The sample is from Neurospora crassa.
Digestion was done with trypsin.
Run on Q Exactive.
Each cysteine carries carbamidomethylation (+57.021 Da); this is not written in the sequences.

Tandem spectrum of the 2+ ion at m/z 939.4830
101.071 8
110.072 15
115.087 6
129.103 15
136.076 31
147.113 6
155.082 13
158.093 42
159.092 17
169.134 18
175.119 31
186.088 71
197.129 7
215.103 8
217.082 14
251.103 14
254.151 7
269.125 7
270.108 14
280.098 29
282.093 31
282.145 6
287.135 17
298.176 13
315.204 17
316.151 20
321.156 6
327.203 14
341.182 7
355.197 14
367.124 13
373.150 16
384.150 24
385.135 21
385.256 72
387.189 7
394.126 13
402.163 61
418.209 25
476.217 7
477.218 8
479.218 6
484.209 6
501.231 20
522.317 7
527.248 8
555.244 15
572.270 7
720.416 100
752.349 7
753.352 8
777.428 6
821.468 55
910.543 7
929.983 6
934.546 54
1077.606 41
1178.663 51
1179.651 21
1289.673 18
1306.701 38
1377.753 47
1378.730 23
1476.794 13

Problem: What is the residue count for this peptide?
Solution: The peptide is 17 residues long.

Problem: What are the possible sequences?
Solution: NATDVAQTE[Methyl]LTPTHPIR [high]

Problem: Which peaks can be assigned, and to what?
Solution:
720.416,y6
385.256,y3
186.088,b2
402.163,b4
821.468,y7
934.546,y8
1178.663,y10
1377.753,y12
158.093,a2
1077.606,y9
1306.701,y11
175.119,y1
384.150,b4-H2O
385.135,b4-NH3
316.151,int. TDV
501.231,b5
1289.673,y11-NH3
287.135,b3
555.244,b6-NH3
110.072,imm H
217.082,int. TD
270.108,b3-NH3
101.071,imm Q
215.103,int. DV
572.270,b6
269.125,b3-H2O
387.189,int. ATDV
522.317,y4
484.209,b5-NH3

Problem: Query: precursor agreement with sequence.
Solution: m/z (calc) = 939.4894; error = -6.8 ppm.

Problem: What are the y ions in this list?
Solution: y1, y3, y4, y6, y7, y8, y9, y10, y11 and y12.

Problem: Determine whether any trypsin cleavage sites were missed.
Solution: No missed sites.